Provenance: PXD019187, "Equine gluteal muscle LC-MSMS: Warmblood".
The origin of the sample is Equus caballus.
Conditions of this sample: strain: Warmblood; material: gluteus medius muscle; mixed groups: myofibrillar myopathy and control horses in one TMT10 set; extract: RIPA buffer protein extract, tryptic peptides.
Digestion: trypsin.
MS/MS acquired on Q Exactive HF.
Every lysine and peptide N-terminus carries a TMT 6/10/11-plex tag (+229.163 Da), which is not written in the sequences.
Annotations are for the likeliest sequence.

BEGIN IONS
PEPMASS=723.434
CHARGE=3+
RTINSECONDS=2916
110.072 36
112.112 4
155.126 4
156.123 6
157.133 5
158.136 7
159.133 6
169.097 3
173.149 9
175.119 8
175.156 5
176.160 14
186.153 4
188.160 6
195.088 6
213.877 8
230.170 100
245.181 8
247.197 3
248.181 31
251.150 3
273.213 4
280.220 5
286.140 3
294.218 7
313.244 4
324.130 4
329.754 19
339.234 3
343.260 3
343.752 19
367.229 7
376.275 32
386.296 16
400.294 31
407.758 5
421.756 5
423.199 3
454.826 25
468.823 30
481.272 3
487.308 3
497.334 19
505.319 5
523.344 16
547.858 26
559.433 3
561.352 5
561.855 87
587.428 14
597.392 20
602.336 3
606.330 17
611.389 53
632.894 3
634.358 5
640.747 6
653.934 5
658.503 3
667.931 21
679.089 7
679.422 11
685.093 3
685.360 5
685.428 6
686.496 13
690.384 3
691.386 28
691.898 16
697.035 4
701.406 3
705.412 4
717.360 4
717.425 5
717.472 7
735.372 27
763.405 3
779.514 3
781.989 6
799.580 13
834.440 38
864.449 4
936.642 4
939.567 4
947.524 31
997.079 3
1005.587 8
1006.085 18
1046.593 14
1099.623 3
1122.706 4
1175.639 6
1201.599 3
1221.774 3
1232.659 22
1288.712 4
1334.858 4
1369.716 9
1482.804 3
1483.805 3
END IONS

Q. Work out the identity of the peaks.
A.
ion	m/z
immonium H	110.072
HG internal	195.088
cleaved tag	230.170
LH internal	251.150
GEV internal	286.140
b_1^2	294.218
HGE internal	324.130
b_2^2	343.752
b_3^2	400.294
HGEV internal	423.199
b_4^2	468.823
EK internal	487.308
b_5^2	497.334
a_1	559.433
b_6^2	561.855
b_1	587.428
EKD internal	602.336
y_3	606.330
b_7^2	611.389
a_2	658.503
b_8^2	667.931
y_10^2	685.360
b_2	686.496
VEKD internal	701.406
y_4-H2O	717.360
p-H2O^3	717.425
b_9^2	717.472
y_4	735.372
b_10^2	781.989
b_3	799.580
y_5	834.440
b_4	936.642
y_6	947.524
y_7	1046.593
b_6	1122.706
y_8	1175.639
b_7	1221.774
y_9	1232.659
b_8	1334.858
y_10	1369.716
y_11	1482.804
y_11+i	1483.805

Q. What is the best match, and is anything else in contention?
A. KVLHGEVIVEKDD
Certainty: very high

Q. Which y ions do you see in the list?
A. y3, y4, y5, y6, y7, y8, y9, y10 and y11.

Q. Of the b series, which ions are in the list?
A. b1, b2, b3, b4, b5, b6, b7, b8, b9 and b10.

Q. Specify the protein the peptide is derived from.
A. Very-long-chain (3R)-3-hydroxyacyl-CoA dehydratase (HACD1, F7DHR4), residues 276 to 288.